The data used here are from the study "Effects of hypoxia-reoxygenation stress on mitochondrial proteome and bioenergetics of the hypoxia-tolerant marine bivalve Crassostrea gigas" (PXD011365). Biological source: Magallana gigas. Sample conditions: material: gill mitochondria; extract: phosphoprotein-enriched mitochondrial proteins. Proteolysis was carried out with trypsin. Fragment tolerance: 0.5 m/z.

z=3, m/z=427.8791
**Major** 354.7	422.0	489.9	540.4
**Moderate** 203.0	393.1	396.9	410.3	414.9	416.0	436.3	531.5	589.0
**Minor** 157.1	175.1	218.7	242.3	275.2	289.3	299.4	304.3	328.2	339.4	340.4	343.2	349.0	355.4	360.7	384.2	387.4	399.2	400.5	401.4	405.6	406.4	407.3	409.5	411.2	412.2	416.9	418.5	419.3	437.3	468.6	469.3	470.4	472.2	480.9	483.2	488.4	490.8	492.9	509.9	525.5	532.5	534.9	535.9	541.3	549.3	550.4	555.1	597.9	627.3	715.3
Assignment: SDTWDKLFNR [99%]
Formula: C57H84N16O18
Matched intensity: 65%
Bond coverage: 8 of 9
Precursor neutral mass: 1280.615 Da
Fragment matches:
203.0  b2
289.3  y2
339.4  y5++
354.7  y8-H2O+++
393.1  y9-H2O+++
396.9  y6++
414.9  b7-H2O++
422.0  precursor-H2O+++
436.3  y3
437.3  y3 iso1
489.9  y7++
531.5  y8-H2O++ or y4-H2O
540.4  y8++
549.3  y4
550.4  y4 iso1
589.0  y9-H2O++
597.9  y9++